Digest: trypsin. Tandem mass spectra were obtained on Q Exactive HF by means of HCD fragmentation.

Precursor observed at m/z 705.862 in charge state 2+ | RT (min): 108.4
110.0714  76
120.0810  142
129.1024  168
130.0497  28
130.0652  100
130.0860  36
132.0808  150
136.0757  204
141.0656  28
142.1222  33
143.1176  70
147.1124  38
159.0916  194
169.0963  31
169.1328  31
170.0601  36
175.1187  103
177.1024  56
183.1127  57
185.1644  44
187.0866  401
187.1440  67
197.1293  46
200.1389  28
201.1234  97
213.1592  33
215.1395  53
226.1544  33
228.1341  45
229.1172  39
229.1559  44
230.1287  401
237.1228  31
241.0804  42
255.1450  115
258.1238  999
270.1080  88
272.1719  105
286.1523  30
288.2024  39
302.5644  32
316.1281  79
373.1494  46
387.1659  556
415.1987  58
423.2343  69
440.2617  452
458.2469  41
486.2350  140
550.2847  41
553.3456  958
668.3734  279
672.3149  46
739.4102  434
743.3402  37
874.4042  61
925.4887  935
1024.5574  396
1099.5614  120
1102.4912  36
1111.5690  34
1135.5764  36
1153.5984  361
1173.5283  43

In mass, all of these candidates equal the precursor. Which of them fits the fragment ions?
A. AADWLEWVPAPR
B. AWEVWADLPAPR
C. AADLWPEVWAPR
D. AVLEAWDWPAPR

The answer is B.

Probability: 0.99
Ions assigned:
258.12 → b2
553.35 → y5
925.49 → y8
387.17 → b3
440.26 → y4
739.41 → y7
230.13 → a2
1024.56 → y9
1153.60 → y10
668.37 → y6
159.09 → imm(W)
486.24 → b4
255.15 → y2-NH3
272.17 → y2
175.12 → y1
201.12 → internal EV-CO
316.13 → internal WE
423.23 → y4-NH3
415.20 → internal WEV
672.31 → b5
373.15 → internal WAD
229.12 → internal EV
169.10 → internal PA